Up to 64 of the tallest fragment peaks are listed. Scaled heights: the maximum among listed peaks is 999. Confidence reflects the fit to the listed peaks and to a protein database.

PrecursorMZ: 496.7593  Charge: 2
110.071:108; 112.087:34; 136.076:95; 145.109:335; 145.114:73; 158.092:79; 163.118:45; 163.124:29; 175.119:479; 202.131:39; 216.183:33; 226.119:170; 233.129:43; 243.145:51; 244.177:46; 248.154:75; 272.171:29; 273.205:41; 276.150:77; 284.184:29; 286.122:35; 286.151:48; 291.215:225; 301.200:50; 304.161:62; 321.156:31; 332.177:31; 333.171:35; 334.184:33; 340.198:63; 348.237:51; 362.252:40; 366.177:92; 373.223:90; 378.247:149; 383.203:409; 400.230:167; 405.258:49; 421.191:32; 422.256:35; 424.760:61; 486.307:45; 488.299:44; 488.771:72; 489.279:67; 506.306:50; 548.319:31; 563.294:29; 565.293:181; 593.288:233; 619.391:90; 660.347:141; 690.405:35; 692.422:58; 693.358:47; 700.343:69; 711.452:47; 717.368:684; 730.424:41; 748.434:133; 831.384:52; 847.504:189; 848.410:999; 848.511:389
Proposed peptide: [+144.1021]-MGPYPQR - 99%
Chemical formula: C41[13C]3H69N12[15N]O11S | Calculated monoisotopic mass: 991.5031 Da | Error: +0.9 ppm | Intensity explained: 43% | Cleavages seen: 5 of 6 | Protein's organism: Mus musculus | Observed mass: 991.504 Da | Residues whose order the peaks leave open: P5-Q6
Annotation: 175.119 (y1), 400.230 (y3), 563.294 (y4), 660.347 (y5), 717.368 (y6), 276.150 (b1), 333.171 (b2), 593.288 (b4), 158.092 (y1-NH3), 286.151 (y2-NH3), 383.203 (y3-NH3), 700.343 (y6-NH3), 248.154 (a1), 565.293 (a4), 112.087 (imm(R-NH3)), 136.076 (imm(Y)), 145.109 (whole tag)

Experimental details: The sample material stems from Mus musculus. Recorded for this sample: material: sperm; itraq mix: Cmtm4 knockout and wild type. Protein digestion was performed with trypsin. Recorded on Q Exactive.